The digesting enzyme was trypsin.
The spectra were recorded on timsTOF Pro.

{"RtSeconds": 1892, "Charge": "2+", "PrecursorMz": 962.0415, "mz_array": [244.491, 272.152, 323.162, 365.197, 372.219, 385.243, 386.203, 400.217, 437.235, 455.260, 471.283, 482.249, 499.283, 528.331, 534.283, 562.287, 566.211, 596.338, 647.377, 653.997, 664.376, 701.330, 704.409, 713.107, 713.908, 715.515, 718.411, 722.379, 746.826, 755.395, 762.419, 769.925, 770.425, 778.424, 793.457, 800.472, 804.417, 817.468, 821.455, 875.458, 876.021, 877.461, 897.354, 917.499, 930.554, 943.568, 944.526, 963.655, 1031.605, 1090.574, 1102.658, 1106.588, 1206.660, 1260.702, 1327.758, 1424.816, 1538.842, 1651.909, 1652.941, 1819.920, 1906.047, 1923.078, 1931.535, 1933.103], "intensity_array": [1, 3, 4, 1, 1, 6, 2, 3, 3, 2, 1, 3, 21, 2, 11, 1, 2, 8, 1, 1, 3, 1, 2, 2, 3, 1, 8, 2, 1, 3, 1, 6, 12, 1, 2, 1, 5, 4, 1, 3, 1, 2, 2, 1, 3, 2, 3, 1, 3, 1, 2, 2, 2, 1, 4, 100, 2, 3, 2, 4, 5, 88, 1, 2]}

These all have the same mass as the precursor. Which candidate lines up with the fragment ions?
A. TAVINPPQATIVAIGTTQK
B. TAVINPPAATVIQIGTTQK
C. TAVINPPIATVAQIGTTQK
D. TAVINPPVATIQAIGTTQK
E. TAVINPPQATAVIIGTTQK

Answer: A

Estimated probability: 0.99
Identified fragments:
1424.816: y14
1923.078: precursor
499.283: b5
534.283: y5
596.338: b6
718.411: y7
769.925: y15++
385.243: b4
804.417: b8-NH3
817.468: y8
1327.758: y13
875.458: b9-NH3
664.376: y13++
1651.909: y16
1031.605: y10
930.554: y9
704.409: y14-NH3++
793.457: a8
1102.658: y11
1538.842: y15
876.021: y17++
647.377: y6
821.455: b8